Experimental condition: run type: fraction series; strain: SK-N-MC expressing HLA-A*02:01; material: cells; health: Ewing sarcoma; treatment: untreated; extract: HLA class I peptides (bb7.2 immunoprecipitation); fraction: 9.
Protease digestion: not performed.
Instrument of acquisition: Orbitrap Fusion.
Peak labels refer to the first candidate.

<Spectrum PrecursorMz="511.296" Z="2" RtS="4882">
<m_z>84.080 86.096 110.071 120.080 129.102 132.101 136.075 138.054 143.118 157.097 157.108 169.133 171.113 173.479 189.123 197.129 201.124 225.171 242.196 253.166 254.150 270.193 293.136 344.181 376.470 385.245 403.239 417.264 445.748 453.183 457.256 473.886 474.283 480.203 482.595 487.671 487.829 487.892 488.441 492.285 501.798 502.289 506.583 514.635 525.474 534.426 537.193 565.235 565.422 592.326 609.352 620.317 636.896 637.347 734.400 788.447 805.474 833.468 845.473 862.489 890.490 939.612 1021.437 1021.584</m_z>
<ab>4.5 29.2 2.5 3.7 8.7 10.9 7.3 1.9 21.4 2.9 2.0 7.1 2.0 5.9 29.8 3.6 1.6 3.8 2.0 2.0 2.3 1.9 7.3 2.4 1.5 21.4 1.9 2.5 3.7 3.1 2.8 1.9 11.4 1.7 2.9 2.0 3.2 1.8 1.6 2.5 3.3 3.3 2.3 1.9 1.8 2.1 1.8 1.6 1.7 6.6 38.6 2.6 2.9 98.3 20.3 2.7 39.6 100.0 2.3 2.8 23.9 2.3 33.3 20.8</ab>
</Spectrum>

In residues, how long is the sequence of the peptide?
The peptide is 9 residues long.

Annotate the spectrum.
y1+ +I at 132.10 | y2+ +G at 189.12 | y4+ +PV at 385.25 | b2+ +RI at 270.19 | b3+ +F at 417.26 | b4+ +G at 474.28 | b5+ +Y at 637.35 | b6+ +P at 734.40 | b7+ +V at 833.47 | b8+ +G at 890.49 | b8++ at 445.75 | y2-H2O+ at 171.11 | b2-NH3+ at 253.17 | b4-NH3+ at 457.26 | b5-NH3+ at 620.32 | a2+ at 242.20 | a5+ at 609.35 | a7+ at 805.47 | a8+ at 862.49 | parent-H2O++ at 502.29 | parent+ at 1021.58 | internal VG-CO at 129.10 | internal VG at 157.10 | internal PV-CO at 169.13 | internal PV at 197.13 | internal PVG at 254.15 | immonium L/I at 86.10 | immonium F at 120.08 | immonium Y at 136.08

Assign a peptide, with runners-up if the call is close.
RIFGYPVGI (almost certain, 99%)

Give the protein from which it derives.
Methylcrotonoyl-CoA carboxylase beta chain, mitochondrial (MCCC2, Q9HCC0), residues 361 to 369.